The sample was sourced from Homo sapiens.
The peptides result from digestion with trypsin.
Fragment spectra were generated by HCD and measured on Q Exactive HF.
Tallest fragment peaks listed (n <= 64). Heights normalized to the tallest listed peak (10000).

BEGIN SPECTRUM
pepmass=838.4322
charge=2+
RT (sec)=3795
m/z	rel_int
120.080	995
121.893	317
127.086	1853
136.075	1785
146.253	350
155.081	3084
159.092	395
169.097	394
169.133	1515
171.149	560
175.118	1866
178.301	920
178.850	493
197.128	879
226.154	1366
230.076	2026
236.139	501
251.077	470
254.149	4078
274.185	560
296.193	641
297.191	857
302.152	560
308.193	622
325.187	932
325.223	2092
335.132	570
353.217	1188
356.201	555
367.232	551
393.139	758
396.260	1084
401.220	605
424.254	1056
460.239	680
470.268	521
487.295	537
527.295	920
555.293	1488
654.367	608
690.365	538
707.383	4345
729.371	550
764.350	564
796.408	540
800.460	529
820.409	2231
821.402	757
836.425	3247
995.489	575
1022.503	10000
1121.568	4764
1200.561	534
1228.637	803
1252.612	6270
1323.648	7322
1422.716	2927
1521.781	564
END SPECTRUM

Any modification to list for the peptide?
No, none to report.

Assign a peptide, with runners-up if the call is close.
- GPVVAMVWEGYNVVR (confidence 99%)

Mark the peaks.
175.118 y1, 274.185 y2, 487.295 y4, 707.383 y6, 836.425 y7, 1022.503 y8, 1121.568 y9, 1252.612 y10, 1323.648 y11, 1422.716 y12, 1521.781 y13, 155.081 b2, 254.149 b3, 353.217 b4, 424.254 b5, 555.293 b6, 654.367 b7, 470.268 y4-NH3, 236.139 b3-H2O, 127.086 a2, 226.154 a3, 325.223 a4, 396.260 a5, 169.133 internal-PV-CO, 197.128 internal-PV, 302.152 internal-VAM, 335.132 internal-GYN, 367.232 internal-PVVA, 401.220 internal-VVAM, 136.075 Imm-Y, 159.092 Imm-W

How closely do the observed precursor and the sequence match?
The deviation from the calculated m/z of 838.4349 is -3.2 ppm.

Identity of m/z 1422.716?
m/z 1422.716 is identified as y12, representing the last 12 residues (VAMVWEGYNVVR), charge 1+.

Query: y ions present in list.
y1, y2, y4, y6, y7, y8, y9, y10, y11, y12 and y13.

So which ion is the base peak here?
m/z 1022.503 is labelled y8, which refers to the last 8 residues (WEGYNVVR), charge 1+.